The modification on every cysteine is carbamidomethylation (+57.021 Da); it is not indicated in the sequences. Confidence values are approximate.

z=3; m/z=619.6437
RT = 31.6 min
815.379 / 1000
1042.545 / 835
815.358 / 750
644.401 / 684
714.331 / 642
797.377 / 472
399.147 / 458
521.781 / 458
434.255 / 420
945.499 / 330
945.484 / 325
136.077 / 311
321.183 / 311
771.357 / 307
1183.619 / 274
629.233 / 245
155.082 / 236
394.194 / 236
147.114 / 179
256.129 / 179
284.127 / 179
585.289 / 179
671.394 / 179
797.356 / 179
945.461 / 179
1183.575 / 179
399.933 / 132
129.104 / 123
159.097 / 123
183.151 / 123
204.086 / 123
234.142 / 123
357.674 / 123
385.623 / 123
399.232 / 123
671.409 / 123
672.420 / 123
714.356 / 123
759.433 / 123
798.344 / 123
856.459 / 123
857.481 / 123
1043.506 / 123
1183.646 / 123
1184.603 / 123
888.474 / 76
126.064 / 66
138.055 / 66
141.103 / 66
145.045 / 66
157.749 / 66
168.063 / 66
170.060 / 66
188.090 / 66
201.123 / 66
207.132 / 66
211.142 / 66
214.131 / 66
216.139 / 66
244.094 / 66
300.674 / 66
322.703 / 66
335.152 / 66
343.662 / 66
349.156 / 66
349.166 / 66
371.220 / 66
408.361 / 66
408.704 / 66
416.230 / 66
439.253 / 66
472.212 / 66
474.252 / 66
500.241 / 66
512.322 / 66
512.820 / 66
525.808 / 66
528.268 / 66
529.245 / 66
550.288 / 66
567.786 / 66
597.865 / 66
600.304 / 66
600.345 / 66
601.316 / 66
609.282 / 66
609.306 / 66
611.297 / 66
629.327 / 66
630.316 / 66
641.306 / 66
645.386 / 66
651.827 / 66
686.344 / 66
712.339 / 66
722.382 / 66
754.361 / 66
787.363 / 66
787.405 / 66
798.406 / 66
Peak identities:
129.104  y1-H2O
147.114  y1
155.082  internal-PG
159.097  a1
183.151  internal-PL-CO
201.123  internal-LS
211.142  internal-PL
214.131  internal-GR
216.139  y2-H2O
234.142  y2
256.129  internal-TPG
284.127  internal-PGE
321.183  y3
322.703  y6^2
349.156  b6-NH3^2
357.674  b6^2
371.220  y7-H2O^2
399.147  internal-PGED
434.255  y4
439.253  internal-DPLL
521.781  y10^2
585.289  b5
609.282  internal-PGEDPL
644.401  y6
686.344  a6
712.339  b13^2
714.331  b6
759.433  y7
797.377  b7-H2O
798.344  b7-NH3
798.406  y15-H2O^2
815.379  b7
888.474  y8
945.484  y9
1042.545  y10
Match: WGRGQETPGEDPLLSSK - 0.99
Modifications: none; Molecular formula: C80H125N23O28; Calculated mass: 1855.9064 Da; Error: +1.5 ppm; Share of listed intensity explained: 53%; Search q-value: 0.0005; Precursor neutral mass: 1855.909 Da; Residues whose order the peaks leave open: W1-Q5, P12-L13

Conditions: Sample: Vitis vinifera. Apoplastic fluid from vacuum-infiltrated leaves; proteins precipitated with ammonium acetate in methanol, separated by 1D gel into two fractions, in-gel trypsin digestion; nanoLC425 Eksigent coupled to a TripleTOF 6600, search against NCBI Vitis vinifera. Experimental condition: material: leaf apoplastic fluid; extract: apoplastic proteins, methanol/ammonium acetate precipitated, in-gel trypsin digest. Enzymatic digestion was performed using trypsin. For these measurements the instrument was TripleTOF 6600.